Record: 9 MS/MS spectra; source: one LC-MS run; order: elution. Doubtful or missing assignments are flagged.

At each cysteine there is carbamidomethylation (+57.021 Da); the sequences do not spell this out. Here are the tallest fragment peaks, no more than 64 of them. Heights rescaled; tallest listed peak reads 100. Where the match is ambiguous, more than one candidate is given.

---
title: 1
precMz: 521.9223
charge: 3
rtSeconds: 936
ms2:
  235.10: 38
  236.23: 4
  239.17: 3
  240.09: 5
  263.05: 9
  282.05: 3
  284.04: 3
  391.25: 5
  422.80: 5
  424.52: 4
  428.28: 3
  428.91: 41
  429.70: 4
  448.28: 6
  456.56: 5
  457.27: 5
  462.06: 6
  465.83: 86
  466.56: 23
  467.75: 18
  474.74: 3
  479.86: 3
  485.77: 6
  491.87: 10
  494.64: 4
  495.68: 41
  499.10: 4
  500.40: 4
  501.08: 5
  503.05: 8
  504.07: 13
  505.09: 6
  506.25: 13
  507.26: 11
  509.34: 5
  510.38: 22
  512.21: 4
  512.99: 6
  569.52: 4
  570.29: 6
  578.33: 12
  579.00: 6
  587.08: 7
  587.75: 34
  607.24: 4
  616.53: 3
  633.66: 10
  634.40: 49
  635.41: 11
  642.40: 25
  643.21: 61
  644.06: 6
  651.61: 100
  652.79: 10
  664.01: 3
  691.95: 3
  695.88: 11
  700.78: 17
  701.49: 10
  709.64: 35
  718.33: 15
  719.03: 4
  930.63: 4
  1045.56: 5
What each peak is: y10++ = 651.61; y7++ = 465.83; b5 = 634.40; a2 = 235.10; b11++ = 709.64; y9++ = 587.75; y10-H2O++ = 642.40; y9-H2O++ = 578.33; b5 iso1 = 635.41; b2 = 263.05; b3 = 391.25; y8 = 1045.56; y7 = 930.63
Leading candidate: YVQKDGRHCCLK
Confidence: almost certain, 99%
Elemental formula: C65H106N22O19S2 | Monoisotopic mass: 1562.7446 Da | Backbone bonds with an ion: 5 of 11 | Residues whose order the peaks leave open: Y1-V2, G6-L11

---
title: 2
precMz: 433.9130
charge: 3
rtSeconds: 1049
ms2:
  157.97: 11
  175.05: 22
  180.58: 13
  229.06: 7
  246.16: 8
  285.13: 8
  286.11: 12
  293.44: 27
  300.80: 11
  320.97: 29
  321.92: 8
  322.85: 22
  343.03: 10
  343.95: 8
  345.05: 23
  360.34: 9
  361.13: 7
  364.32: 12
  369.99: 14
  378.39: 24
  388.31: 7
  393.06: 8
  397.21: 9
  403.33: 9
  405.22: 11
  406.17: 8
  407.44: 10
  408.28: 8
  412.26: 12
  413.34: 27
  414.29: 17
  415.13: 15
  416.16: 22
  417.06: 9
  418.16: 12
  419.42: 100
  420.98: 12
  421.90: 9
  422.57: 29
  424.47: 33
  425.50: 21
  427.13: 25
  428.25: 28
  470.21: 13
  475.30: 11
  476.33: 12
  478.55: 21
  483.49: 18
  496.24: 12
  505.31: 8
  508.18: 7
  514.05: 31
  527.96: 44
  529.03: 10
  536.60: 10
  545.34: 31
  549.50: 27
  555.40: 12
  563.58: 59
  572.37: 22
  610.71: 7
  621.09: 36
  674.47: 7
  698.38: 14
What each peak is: b10++ = 563.58; b9++ = 527.96; y5 = 545.34; b6++ = 378.39; y3 = 345.05; y1 = 175.05; y10++ = 572.37; a2 = 285.13; y2 = 246.16; y6 = 674.47; y2-NH3 = 229.06
Leading candidate: RRQGQELSVAR
Confidence: almost certain, 99%
Elemental formula: C52H94N22O17 | Monoisotopic mass: 1298.7167 Da | Backbone bonds with an ion: 6 of 10 | Residues whose order the peaks leave open: R2-Q5, L7-S8

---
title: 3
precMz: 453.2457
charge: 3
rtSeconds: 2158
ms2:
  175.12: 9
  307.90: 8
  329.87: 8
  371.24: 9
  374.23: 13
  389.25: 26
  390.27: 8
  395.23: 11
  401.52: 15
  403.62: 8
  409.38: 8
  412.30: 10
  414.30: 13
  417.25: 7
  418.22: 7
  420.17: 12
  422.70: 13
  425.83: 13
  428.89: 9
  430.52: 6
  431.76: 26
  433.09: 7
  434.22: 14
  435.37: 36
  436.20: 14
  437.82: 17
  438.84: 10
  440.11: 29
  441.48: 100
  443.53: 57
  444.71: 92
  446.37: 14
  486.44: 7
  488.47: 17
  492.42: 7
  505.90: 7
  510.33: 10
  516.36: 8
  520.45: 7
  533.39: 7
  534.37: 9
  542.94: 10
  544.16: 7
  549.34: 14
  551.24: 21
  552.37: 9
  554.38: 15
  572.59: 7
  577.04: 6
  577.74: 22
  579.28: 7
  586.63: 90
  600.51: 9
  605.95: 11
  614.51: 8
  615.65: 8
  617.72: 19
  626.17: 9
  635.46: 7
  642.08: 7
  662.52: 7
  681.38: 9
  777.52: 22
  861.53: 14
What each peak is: y3 = 389.25; y9++ = 551.24; y4 = 488.47; b3 or b6++ = 371.24; y3 iso1 = 390.27
Leading candidate: QELEQIEVELK
Confidence: highly likely, 90%
Elemental formula: C59H100N14O22 | Monoisotopic mass: 1356.7137 Da | Backbone bonds with an ion: 3 of 10 | Residues whose order the peaks leave open: Q1-E2, L3-E7, E9-K11

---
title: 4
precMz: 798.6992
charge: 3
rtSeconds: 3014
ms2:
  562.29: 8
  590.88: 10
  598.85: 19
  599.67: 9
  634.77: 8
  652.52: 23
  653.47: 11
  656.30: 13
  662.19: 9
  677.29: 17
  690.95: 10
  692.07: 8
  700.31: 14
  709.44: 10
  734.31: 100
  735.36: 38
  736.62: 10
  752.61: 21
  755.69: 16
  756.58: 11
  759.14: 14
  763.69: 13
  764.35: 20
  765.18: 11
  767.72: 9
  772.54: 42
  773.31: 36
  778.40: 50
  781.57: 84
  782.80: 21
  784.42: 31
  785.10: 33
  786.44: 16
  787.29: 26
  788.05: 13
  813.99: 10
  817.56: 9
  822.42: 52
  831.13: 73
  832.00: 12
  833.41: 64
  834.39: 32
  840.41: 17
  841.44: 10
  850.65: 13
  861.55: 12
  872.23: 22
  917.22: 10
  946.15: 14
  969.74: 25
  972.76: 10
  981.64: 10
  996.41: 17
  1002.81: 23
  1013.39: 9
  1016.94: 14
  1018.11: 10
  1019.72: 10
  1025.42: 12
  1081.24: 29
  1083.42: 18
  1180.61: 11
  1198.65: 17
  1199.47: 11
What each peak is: b20++ = 1081.24; y16++ = 872.23; b19++ = 1016.94; y9 = 1013.39; b12++ = 634.77
Leading candidate: DQSHSPASQQDSLQESYGSKSK
Confidence: highly likely, 90%
Elemental formula: C97H152N30O41 | Monoisotopic mass: 2393.0731 Da | Backbone bonds with an ion: 5 of 21 | Residues whose order the peaks leave open: D1-P6, A7-S12, Q14-S19, S21-K22

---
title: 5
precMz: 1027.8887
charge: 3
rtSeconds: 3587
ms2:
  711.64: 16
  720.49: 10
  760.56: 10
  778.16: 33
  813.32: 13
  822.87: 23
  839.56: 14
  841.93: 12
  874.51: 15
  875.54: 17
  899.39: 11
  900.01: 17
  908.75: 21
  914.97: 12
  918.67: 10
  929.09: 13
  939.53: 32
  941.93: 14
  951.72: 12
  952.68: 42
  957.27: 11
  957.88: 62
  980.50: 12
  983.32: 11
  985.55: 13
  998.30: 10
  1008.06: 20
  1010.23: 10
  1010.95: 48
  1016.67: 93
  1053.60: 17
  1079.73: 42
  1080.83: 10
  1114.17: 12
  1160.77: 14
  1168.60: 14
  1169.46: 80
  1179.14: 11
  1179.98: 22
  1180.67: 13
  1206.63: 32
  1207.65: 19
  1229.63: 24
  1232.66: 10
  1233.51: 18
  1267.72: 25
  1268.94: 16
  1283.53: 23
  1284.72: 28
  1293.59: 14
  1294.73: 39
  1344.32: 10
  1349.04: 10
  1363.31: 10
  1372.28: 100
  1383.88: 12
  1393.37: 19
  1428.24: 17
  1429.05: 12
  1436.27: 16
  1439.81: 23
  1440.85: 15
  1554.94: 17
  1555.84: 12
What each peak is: y8 = 952.68; y11 = 1267.72; y23++ = 1283.53; y13 = 1439.81; y26++ = 1428.24; y9 = 1053.60; y13 iso1 = 1440.85; y7 = 839.56; y21++ = 1168.60; y24++ = 1349.04; y22++ = 1232.66; b25++ = 1344.32
Leading candidate: QVASMTKPTTIIEKNGDTITIKTQSTFK
Confidence: highly likely, 90%
Elemental formula: C134H229N35O45S | Monoisotopic mass: 3080.6428 Da | Backbone bonds with an ion: 11 of 27 | Residues whose order the peaks leave open: Q1-V2, A3-S4, P8-N15, G16-D17, T18-I19, K22-S25, T26-K28

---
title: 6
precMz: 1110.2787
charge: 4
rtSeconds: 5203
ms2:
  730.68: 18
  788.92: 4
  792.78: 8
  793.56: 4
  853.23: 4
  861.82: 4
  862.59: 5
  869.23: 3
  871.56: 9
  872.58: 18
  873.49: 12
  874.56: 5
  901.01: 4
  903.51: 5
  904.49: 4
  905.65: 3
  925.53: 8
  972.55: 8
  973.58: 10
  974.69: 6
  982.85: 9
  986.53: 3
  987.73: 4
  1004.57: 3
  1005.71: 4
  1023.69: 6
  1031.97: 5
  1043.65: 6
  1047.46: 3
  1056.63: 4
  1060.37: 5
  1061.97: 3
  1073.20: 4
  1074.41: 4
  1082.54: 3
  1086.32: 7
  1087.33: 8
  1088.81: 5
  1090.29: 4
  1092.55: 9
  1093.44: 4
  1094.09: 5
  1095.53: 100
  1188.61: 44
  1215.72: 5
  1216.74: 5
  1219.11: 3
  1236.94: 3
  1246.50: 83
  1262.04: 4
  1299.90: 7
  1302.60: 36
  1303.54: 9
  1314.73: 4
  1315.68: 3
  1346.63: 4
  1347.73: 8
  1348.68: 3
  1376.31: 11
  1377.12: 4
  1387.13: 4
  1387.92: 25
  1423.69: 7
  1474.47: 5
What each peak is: y20++ = 1095.53; y21++ = 1188.61; y23++ = 1302.60; y20+++ = 730.68; y37+++ = 1376.31; y27+++ or y18++ = 982.85; b9 = 1060.37; b12 = 1346.63
Leading candidate: QAIDDDCNQTGQM(ox)TAGLLDWPQGTFASQVTLEGDKVKVER
Confidence: highly likely, 90%
Elemental formula: C187H297N53O68S2 | Monoisotopic mass: 4437.0853 Da | Backbone bonds with an ion: 6 of 39 | Residues whose order the peaks leave open: Q1-I3, D4-Q9, T10-Q12, M13-L17, L18-D19, P21-R40

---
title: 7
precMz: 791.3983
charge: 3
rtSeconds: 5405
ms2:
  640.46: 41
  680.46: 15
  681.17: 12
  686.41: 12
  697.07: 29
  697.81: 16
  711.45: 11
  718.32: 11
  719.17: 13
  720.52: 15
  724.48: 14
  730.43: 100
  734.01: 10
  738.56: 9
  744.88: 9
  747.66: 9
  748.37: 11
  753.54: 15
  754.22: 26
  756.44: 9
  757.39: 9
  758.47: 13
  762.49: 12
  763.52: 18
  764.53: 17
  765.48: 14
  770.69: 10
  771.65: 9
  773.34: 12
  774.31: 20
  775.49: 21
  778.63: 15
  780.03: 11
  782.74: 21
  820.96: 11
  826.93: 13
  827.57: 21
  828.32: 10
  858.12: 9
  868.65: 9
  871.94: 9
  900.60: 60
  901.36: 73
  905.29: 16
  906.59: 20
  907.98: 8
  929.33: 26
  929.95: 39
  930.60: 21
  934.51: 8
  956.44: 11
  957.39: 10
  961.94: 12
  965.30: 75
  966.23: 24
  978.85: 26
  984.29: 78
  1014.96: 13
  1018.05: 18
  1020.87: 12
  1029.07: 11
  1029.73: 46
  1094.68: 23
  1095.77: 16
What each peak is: y19+++ = 730.43; y17++ = 965.30; y16++ = 900.60; y12++ = 640.46; y13++ = 697.07; y19++ = 1094.68; y15++ = 826.93; y18++ = 1029.07
Leading candidate: LAMQEFM(ox)ILPVGASSFKEAMR
Confidence: highly likely, 90%
Elemental formula: C105H170N26O30S3 | Monoisotopic mass: 2371.1738 Da | Backbone bonds with an ion: 7 of 20 | Residues whose order the peaks leave open: L1-A2, M7-I8, P10-R21

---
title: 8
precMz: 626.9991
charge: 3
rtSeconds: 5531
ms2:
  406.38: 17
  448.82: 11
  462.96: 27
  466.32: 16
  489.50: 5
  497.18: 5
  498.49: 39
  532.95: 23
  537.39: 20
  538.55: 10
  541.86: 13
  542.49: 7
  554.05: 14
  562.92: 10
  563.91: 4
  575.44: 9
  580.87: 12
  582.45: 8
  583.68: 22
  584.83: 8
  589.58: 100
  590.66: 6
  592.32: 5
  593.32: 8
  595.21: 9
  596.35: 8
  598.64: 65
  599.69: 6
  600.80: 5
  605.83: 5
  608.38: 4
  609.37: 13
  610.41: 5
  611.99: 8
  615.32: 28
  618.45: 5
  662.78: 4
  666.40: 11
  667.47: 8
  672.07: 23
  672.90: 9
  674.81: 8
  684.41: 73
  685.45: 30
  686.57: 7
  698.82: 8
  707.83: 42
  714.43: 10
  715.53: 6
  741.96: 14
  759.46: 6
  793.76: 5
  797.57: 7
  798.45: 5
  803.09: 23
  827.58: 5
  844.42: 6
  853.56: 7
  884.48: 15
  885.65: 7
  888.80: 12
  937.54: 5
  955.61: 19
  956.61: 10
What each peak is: b9++ = 498.49; b8++ = 462.96; y9++ = 583.68; y7 = 955.61; b7++ = 406.38; y6 = 884.48; b10-H2O++ = 554.05; y4-NH3 = 609.37; b10++ = 562.92; y7 iso1 = 956.61; b6 = 714.43; y6 iso1 = 885.65; b6 iso1 = 715.53; y4-NH3 iso1 = 610.41; y4-H2O = 608.38
Leading candidate: EMLKVLPLAEEYCRK
Confidence: highly likely, 90%
Elemental formula: C83H139N21O24S2 | Monoisotopic mass: 1877.9743 Da | Backbone bonds with an ion: 5 of 14 | Residues whose order the peaks leave open: E1-L6, E11-K15

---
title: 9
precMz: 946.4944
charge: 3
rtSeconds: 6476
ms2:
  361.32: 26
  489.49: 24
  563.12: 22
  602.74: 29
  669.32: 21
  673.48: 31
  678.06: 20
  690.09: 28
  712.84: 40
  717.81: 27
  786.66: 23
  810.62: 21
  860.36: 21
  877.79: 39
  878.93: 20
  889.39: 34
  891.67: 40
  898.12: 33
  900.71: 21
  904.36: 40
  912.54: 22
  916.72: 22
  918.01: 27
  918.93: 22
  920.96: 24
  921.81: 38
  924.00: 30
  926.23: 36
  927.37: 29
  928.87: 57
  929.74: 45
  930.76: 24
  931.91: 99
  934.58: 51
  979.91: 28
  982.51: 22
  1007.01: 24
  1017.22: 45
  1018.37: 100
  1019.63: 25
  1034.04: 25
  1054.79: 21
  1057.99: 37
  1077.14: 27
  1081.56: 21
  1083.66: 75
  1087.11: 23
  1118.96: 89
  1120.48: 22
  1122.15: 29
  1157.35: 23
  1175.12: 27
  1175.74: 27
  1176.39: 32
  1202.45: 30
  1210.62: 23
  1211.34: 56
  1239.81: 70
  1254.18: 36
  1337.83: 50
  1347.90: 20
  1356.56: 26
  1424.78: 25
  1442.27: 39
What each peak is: b17++ = 891.67; b22++ = 1175.12; y3 = 361.32; y4 = 489.49
Leading candidate: VLNLSNGVEETVSPENVWNGIPKVDK
Confidence: about even, 60%
Other possibilities: another sequence or form, about even, 40%

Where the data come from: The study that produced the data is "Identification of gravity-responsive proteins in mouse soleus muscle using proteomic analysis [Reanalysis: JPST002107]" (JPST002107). The sample under study is from Mus musculus. Sample conditions: strain: C57BL/6J; material: soleus muscle; treatment: hypergravity. Peptides were generated by digestion with trypsin. Run on LTQ Orbitrap Elite. Low-resolution MS/MS; allow 0.5 m/z on fragment masses.